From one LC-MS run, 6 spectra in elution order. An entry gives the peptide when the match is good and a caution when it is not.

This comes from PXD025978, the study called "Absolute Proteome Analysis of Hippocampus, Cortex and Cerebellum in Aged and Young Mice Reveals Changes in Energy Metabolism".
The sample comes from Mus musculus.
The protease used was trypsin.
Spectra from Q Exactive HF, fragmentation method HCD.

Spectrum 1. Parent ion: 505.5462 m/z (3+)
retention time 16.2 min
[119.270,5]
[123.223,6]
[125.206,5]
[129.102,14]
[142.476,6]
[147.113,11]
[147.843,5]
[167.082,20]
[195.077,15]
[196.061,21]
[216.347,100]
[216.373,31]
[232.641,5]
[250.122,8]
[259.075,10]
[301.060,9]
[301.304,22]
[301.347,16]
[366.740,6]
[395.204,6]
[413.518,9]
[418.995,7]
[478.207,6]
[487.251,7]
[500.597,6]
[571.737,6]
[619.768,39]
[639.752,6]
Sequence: no confident match

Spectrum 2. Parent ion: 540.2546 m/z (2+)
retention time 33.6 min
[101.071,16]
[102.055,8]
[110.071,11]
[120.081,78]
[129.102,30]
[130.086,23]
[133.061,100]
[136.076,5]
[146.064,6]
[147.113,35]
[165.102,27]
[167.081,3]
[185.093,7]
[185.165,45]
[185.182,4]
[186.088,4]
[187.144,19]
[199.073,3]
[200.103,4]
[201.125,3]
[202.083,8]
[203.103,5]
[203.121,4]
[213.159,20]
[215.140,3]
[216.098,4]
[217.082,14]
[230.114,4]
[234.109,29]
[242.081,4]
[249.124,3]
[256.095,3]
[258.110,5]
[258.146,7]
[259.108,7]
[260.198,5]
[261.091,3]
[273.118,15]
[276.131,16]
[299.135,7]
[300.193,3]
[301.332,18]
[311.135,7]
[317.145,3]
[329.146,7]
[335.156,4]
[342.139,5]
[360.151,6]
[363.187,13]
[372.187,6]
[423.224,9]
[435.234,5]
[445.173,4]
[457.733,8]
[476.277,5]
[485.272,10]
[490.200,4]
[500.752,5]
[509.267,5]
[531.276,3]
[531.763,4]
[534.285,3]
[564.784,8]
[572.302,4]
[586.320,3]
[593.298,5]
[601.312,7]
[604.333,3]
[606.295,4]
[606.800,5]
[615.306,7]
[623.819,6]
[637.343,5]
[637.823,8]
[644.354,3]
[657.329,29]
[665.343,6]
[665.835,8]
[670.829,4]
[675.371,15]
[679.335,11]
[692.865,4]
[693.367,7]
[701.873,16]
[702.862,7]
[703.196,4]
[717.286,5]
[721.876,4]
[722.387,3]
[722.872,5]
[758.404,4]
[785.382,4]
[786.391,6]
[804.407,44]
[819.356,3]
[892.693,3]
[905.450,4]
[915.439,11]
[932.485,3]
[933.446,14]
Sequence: no confident match

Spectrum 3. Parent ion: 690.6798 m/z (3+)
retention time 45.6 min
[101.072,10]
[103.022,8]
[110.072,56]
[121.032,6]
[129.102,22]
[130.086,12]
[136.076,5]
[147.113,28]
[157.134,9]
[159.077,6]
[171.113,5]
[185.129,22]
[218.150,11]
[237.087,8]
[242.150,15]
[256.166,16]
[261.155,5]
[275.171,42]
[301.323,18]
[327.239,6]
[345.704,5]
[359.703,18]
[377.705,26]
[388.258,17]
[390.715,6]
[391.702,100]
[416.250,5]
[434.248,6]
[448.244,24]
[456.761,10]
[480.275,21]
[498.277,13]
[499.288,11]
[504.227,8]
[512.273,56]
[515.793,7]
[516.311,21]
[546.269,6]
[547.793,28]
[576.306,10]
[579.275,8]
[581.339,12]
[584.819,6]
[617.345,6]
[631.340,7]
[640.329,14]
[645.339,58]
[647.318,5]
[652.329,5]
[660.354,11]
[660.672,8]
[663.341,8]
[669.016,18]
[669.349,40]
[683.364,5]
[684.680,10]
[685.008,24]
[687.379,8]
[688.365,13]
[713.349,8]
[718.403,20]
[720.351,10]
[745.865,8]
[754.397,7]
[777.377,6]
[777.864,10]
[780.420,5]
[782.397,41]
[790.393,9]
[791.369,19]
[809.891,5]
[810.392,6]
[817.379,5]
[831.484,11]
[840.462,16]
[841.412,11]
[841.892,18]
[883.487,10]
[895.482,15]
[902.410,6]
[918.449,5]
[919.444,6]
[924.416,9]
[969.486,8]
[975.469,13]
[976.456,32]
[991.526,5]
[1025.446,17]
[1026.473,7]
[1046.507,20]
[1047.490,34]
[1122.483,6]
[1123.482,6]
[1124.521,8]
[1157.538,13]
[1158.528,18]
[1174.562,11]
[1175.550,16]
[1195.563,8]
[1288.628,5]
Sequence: no reliable match

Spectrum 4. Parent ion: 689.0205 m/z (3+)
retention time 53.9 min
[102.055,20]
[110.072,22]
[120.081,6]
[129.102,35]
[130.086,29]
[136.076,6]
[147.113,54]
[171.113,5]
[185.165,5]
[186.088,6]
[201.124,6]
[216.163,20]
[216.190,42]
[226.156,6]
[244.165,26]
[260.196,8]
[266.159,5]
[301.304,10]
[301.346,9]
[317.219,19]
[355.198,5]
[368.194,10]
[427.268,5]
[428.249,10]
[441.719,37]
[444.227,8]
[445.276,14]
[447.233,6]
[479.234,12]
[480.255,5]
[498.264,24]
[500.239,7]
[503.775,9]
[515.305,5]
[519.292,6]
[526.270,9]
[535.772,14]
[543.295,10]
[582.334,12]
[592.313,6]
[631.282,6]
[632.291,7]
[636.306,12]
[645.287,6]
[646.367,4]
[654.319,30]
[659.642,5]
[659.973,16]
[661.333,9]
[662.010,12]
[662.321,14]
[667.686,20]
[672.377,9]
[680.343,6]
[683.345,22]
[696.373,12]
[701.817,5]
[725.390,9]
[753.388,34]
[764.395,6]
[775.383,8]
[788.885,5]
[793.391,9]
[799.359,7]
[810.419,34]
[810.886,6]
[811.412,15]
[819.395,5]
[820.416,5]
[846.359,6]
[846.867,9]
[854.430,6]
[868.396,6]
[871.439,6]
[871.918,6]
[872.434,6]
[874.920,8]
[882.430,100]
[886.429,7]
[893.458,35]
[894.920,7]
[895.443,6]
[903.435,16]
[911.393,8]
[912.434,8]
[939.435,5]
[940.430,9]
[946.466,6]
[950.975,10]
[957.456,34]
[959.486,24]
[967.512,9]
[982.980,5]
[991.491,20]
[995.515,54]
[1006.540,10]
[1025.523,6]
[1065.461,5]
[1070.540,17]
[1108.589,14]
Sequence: unassigned

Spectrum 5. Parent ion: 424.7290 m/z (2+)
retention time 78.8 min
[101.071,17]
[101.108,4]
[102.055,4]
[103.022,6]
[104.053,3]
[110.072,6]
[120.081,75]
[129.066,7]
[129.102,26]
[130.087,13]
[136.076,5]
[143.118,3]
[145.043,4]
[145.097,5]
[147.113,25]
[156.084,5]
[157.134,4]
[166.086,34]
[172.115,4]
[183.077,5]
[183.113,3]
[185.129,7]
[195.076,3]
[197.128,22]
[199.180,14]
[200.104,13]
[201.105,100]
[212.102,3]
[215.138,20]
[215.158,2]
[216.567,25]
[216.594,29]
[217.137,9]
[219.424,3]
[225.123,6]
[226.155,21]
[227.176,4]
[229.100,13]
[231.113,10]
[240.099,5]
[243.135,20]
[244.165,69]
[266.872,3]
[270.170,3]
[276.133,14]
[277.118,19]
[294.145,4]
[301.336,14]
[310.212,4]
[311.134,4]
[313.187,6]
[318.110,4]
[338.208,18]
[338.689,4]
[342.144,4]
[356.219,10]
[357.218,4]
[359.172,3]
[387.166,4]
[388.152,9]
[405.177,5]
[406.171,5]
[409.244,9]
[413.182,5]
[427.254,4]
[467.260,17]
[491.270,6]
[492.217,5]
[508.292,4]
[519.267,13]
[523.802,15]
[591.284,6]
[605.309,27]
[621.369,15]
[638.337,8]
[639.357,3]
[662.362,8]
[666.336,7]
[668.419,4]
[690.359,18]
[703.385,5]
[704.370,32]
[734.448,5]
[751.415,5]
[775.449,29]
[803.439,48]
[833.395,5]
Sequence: no reliable match

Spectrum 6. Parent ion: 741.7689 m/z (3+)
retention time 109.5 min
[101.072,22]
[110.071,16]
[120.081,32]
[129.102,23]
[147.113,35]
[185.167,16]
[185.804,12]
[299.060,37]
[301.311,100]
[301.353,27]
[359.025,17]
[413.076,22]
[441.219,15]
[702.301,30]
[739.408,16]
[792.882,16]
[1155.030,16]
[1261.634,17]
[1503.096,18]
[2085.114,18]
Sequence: unassigned